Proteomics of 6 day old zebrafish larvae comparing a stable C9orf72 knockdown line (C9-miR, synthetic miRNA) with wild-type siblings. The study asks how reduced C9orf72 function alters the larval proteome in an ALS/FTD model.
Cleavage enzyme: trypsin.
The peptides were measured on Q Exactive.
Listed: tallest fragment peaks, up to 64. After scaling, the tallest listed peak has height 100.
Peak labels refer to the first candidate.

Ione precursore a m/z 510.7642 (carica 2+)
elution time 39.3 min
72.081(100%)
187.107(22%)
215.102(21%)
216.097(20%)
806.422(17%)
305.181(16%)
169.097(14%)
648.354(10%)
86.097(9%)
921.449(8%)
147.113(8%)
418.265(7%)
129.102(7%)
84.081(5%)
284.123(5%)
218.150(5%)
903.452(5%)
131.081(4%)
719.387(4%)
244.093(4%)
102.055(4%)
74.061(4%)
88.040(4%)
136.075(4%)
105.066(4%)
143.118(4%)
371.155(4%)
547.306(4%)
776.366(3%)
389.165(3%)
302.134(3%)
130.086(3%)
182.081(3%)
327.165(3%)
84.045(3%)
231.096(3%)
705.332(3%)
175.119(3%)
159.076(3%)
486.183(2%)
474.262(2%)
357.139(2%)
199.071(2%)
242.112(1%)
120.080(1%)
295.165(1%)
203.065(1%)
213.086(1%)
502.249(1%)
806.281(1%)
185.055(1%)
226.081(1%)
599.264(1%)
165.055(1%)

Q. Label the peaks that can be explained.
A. {"y1 +K": 147.113, "y2 +A": 218.150, "y3 +S": 305.181, "y4 +I": 418.265, "y5 +E": 547.306, "y6 +T": 648.354, "y7 +A": 719.387, "y8 +S": 806.422, "y9 +D": 921.449, "b2 +VD": 215.102, "b3 +S": 302.134, "y1-H2O": 129.102, "y1-NH3": 130.086, "b3-H2O": 284.123, "a2": 187.107, "parent-NH3 2+": 502.249, "SA-CO internal": 131.081, "SA internal": 159.076, "DS-H2O internal": 185.055, "DS internal": 203.065, "TE-H2O internal": 213.086, "TE internal": 231.096, "SATE internal": 389.165, "immonium V": 72.081, "immonium T": 74.061, "immonium E-H2O": 84.045, "immonium K-NH3": 84.081, "immonium L/I": 86.097, "immonium D": 88.040, "immonium E": 102.055}

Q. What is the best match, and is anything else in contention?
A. VDSATEISAK
Probability: 0.99

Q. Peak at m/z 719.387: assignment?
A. It is y7 at m/z 719.387: the last 7 residues (ATEISAK), charge 1+.